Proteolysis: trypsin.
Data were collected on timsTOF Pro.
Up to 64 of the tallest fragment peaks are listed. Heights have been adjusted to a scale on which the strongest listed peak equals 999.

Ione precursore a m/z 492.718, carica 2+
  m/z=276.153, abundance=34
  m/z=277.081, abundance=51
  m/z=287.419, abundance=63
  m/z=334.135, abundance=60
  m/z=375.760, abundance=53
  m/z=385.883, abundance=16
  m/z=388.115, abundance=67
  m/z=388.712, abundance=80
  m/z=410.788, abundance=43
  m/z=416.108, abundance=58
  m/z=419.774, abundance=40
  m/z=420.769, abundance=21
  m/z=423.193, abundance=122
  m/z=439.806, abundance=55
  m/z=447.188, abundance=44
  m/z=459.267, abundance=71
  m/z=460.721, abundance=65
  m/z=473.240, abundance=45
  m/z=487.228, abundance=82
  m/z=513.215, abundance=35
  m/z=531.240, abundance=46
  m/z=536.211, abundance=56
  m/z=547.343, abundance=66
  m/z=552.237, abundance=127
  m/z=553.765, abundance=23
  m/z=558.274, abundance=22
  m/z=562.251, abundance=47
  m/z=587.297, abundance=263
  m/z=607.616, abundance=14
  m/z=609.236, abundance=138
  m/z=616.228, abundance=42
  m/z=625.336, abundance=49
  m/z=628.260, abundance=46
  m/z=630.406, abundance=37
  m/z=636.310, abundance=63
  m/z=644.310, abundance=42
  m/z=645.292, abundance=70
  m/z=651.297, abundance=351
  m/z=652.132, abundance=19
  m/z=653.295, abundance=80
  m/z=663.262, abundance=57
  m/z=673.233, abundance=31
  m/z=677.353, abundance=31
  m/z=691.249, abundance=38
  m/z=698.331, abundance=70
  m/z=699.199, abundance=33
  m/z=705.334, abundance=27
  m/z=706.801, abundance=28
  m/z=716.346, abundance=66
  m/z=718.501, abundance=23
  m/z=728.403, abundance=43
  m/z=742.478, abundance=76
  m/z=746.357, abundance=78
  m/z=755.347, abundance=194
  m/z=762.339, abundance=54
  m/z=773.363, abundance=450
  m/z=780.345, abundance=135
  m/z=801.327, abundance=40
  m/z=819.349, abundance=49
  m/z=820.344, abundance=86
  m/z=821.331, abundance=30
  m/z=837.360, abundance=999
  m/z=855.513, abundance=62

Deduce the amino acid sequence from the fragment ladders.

Given a precursor m/z of 492.718 and a charge of 2+, the neutral mass equals 983.421 Da.

From a start of water plus a proton (19.018), the y ions read from the C-terminal end:
y2 276.153: +257.135 = perhaps A + W, or E + K, or R + T (order unknown)
y3 423.193: +147.040 = M(+15.99)
y4 552.237: +129.044 = E
y5 651.297: +99.060 = V
y6 780.345: +129.048 = E
y7 837.360: +57.015 = G
The whole peptide (MH+) lies 147.07 above the last y ion, matching F

From the N-terminus, the b series, with one proton (1.007) as its origin:
b? 334.135: +333.128 = perhaps M(+15.99) + W (order unknown)
b? 562.251: +228.116 = perhaps D + L/I, or E + V (order unknown)
How far from the last b ion to MH+ minus water? 404.17 = an unread stretch

Partial sequence: FGEVEM[Oxidation][257.135].

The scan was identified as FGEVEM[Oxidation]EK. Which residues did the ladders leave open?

- EK: calculated 257.138, observed 257.135
The peptide's calculated mass is 983.427 Da.

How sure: high
Explained peaks: y2 276.153, b3 334.135, y3 423.193, parent-64^2 460.721, y4 552.237, b5 562.251, y5 651.297, y6-64 716.346, y6-18 762.339, y7-64 773.363, y6 780.345, y7-18 819.349, y7-17 820.344, y7 837.360